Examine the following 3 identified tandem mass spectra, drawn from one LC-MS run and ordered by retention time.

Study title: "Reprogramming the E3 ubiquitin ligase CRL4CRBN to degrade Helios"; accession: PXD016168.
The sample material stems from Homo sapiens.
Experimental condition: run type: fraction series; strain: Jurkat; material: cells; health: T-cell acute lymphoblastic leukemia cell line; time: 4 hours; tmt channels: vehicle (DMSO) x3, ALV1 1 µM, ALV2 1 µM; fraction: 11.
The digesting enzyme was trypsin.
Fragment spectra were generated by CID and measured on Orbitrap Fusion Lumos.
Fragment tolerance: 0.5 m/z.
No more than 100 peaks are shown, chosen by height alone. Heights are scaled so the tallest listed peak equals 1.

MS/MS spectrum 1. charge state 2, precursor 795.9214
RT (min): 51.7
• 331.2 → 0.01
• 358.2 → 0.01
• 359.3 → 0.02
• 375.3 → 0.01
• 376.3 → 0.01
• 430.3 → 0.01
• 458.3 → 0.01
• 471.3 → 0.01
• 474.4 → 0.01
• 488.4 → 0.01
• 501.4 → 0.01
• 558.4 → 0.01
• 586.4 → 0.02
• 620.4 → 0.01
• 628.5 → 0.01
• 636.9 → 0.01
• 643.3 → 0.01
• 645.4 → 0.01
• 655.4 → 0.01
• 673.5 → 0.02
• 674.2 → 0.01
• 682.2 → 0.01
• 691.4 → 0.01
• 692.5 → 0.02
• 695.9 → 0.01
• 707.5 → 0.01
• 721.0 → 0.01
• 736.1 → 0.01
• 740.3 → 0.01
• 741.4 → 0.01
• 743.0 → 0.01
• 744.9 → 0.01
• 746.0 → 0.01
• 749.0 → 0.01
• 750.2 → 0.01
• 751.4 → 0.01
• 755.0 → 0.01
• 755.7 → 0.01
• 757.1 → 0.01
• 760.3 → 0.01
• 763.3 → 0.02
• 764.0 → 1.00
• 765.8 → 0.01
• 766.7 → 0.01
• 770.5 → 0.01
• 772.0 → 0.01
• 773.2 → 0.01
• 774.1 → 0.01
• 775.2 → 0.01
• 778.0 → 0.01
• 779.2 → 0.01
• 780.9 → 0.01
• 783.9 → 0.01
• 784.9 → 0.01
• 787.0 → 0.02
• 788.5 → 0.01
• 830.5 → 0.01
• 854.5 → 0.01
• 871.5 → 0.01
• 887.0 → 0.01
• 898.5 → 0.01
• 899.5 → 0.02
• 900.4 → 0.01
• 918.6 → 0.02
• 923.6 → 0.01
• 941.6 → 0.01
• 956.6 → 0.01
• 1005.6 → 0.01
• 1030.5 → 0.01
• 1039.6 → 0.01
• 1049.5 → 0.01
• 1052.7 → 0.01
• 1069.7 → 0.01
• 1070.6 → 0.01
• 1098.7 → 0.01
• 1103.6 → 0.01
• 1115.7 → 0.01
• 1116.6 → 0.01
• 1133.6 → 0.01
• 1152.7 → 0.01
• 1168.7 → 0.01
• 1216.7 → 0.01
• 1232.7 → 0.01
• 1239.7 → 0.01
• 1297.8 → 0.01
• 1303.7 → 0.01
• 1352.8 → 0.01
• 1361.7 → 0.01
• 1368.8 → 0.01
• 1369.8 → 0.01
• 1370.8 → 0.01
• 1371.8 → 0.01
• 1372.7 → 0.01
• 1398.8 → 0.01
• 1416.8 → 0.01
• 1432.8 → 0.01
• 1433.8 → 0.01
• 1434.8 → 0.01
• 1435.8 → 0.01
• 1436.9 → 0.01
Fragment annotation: 673.5 -> b4+ | 899.5 -> b6+ | 787.0 -> parent-H2O++ | 900.4 -> b6+ isotope
Best candidate: (+229.16)-EVQSPEGM(+15.99)ISLR - 90%
Precursor mass error: -0.2 ppm | Share of listed intensity explained: 5% | Organism: Homo sapiens | Neutral mass: 1589.828 Da | Residues whose order the peaks leave open: E1-S4, P5-E6, G7-R12

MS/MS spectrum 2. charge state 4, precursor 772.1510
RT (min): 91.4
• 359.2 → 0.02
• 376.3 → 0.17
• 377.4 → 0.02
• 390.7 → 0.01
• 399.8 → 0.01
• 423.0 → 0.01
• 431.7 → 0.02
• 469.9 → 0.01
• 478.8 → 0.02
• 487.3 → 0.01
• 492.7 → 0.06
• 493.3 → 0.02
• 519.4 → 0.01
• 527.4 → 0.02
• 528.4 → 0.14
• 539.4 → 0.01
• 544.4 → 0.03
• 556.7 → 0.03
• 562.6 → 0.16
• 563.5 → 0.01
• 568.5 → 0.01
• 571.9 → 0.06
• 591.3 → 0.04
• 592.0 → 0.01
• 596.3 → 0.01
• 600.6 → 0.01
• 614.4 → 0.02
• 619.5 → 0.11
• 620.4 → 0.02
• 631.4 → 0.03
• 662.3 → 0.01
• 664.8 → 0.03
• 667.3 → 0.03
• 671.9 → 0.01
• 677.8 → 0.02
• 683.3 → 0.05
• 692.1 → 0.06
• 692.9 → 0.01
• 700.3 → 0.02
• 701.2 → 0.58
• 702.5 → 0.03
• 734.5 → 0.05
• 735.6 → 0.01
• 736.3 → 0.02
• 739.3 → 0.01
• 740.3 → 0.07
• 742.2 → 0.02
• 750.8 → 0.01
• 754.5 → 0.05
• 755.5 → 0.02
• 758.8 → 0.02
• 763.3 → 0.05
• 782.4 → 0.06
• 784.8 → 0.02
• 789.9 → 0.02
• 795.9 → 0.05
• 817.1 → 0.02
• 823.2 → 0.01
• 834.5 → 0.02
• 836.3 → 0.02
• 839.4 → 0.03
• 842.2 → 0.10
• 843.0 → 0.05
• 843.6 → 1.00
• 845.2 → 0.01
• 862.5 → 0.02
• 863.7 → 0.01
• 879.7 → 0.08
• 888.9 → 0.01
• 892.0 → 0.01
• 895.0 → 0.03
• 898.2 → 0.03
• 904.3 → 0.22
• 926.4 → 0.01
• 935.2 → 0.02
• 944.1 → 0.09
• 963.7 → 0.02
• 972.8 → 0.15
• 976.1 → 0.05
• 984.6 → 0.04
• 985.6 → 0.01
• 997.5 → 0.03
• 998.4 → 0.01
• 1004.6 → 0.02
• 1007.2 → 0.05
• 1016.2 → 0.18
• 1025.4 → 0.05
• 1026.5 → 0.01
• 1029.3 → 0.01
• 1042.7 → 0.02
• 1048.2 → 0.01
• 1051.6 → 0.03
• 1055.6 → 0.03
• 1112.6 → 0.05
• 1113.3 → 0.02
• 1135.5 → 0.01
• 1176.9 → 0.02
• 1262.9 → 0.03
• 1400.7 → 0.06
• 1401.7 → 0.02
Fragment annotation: 376.3 -> y1+ | 562.6 -> y2+ | 619.5 -> y3+ | 734.5 -> y4+ | 862.5 -> y5+ | 1400.7 -> y11+ | 701.2 -> y11++ | 879.7 -> y12++ | 944.1 -> y13++ | 972.8 -> y14++ | 1016.2 -> y15++ | 1051.6 -> y16++ | 359.2 -> b1+ | 984.6 -> b7+ | 1055.6 -> b8+ | 528.4 -> b8++ | 843.6 -> b12++ | 976.1 -> b15++ | 1004.6 -> b16++ | 1112.6 -> b18++ | 1262.9 -> b21++ | 544.4 -> y2-H2O+ | 683.3 -> b5-H2O+ | 834.5 -> b12-H2O++ | 377.4 -> y1+ isotope | 563.5 -> y2+ isotope | 620.4 -> y3+ isotope | 735.6 -> y4+ isotope | 863.7 -> y5+ isotope | 985.6 -> b7+ isotope | 1401.7 -> y11+ isotope
Best candidate: (+229.16)-EPASSPWASGEK(+229.16)PPAGSEQDGWK(+229.16) - 99%
Precursor mass error: -0.4 ppm | Share of listed intensity explained: 63% | Organism: Homo sapiens | Neutral mass: 3084.575 Da | Residues whose order the peaks leave open: P2-W7, P13-A15, S17-E18

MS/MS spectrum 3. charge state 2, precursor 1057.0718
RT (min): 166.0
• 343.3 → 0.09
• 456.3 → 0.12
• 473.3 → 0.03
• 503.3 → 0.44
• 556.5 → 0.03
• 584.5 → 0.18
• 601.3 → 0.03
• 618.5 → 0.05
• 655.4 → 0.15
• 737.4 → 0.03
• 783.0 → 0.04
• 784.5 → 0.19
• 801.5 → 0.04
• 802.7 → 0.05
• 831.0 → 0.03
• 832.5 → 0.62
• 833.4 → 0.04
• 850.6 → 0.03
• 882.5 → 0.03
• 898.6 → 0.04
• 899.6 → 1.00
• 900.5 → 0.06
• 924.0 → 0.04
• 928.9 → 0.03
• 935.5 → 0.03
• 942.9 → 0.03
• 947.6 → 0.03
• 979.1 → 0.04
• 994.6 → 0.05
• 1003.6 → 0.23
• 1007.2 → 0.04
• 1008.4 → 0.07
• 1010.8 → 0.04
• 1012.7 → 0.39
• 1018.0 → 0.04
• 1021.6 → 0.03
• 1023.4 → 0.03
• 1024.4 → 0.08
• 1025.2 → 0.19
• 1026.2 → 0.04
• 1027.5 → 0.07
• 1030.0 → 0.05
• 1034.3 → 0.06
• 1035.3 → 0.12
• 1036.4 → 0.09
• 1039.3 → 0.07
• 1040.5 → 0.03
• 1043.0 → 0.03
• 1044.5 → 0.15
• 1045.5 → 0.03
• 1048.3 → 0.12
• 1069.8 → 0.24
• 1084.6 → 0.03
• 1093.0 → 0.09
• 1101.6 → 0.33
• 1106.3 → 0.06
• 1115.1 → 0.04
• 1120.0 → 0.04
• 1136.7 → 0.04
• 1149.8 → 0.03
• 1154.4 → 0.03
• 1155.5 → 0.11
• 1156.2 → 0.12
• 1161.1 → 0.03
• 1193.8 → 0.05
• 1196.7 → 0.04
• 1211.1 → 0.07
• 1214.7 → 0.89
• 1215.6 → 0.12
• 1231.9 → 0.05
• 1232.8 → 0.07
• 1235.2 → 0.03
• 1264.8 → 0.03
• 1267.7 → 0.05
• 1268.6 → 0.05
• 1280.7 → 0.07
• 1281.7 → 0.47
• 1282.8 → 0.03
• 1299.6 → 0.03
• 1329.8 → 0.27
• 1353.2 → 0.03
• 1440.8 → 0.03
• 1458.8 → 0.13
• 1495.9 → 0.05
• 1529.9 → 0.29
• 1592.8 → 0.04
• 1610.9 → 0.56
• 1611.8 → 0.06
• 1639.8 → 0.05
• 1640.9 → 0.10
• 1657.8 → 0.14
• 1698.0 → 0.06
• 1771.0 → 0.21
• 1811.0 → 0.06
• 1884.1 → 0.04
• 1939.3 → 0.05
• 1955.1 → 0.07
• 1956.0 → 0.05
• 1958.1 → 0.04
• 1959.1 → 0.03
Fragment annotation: 503.3 -> y4+ | 618.5 -> y5+ | 832.5 -> y7+ | 947.6 -> y8+ | 1044.5 -> y9+ | 1101.6 -> y10+ | 1214.7 -> y11+ | 1329.8 -> y12+ | 1458.8 -> y13+ | 1529.9 -> y14+ | 1657.8 -> y15+ | 1771.0 -> y16+ | 343.3 -> b1+ | 456.3 -> b2+ | 584.5 -> b3+ | 655.4 -> b4+ | 784.5 -> b5+ | 899.6 -> b6+ | 1012.7 -> b7+ | 1069.8 -> b8+ | 1281.7 -> b10+ | 1495.9 -> b12+ | 1610.9 -> b13+ | 1698.0 -> b14+ | 1811.0 -> b15+ | 601.3 -> y5-NH3+ | 1084.6 -> y10-NH3+ | 1196.7 -> y11-H2O+ | 1440.8 -> y13-H2O+ | 1639.8 -> y15-H2O+ | 1640.9 -> y15-NH3+ | 882.5 -> b6-NH3+ | 994.6 -> b7-H2O+ | 1149.8 -> b9-NH3+ | 1264.8 -> b10-NH3+ | 1592.8 -> b13-H2O+ | 556.5 -> a3+ | 1048.3 -> parent-H2O++ | 833.4 -> y7+ isotope | 900.5 -> b6+ isotope | 1045.5 -> y9+ isotope | 1215.6 -> y11+ isotope | 1282.8 -> b10+ isotope | 1611.8 -> b13+ isotope
Best candidate: (+229.16)-LLQAEDLGPDTLDSLQR - 99%
Precursor mass error: +1.2 ppm | Share of listed intensity explained: 72% | Organism: Homo sapiens | Neutral mass: 2112.129 Da | Residues whose order the peaks leave open: T11-L12, Q16-R17